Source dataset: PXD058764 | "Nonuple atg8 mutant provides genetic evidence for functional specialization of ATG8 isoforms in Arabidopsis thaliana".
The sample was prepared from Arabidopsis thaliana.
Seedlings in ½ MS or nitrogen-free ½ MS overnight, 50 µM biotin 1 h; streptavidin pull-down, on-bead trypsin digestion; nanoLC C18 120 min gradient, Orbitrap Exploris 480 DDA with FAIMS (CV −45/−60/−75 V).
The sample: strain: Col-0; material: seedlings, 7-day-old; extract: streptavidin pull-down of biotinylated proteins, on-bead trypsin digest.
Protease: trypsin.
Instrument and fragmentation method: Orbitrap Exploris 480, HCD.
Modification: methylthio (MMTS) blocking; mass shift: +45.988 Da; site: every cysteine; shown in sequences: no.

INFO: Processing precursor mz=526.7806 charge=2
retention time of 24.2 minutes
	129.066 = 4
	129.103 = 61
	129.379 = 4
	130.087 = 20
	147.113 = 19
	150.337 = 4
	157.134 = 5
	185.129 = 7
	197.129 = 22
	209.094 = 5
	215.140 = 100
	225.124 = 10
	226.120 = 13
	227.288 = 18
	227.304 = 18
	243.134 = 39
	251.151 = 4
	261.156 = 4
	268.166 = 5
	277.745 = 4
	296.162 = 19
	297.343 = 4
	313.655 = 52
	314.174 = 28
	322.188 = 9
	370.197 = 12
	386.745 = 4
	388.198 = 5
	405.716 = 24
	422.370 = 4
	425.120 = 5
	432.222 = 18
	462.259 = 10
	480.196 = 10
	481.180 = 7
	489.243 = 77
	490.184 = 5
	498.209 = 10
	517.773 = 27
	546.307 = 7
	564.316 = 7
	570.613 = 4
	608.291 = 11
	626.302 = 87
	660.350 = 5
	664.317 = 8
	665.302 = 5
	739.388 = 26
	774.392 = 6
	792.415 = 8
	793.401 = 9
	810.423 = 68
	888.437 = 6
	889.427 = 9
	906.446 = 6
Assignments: 147.113 -> y1 | 261.156 -> y2 | 432.222 -> y5 | 489.243 -> y6 | 626.302 -> y7 | 313.655 -> y7++ | 739.388 -> y8 | 370.197 -> y8++ | 810.423 -> y9 | 405.716 -> y9++ | 462.259 -> y10++ | 243.134 -> b2 | 314.174 -> b3 | 564.316 -> b5 | 906.446 -> b10 | 129.103 -> y1-H2O | 130.087 -> y1-NH3 | 793.401 -> y9-NH3 | 225.124 -> b2-H2O | 296.162 -> b3-H2O | 546.307 -> b5-H2O | 660.350 -> b7-H2O | 774.392 -> b9-H2O | 888.437 -> b10-H2O | 889.427 -> b10-NH3 | 215.140 -> a2 | 517.773 -> prec-H2O++ | 157.134 -> internal-IA-CO | 185.129 -> internal-IA | 251.151 -> internal-LH | 322.188 -> internal-ALH
Likeliest peptide: EIALHGGGGNK
Posterior probability: 90%
PTMs: none | Monoisotopic mass: 1051.5411 Da | Precursor error: +5.3 ppm | Explained intensity: 81% | Backbone bonds with an ion: 8 of 10 | Precursor neutral mass: 1051.547 Da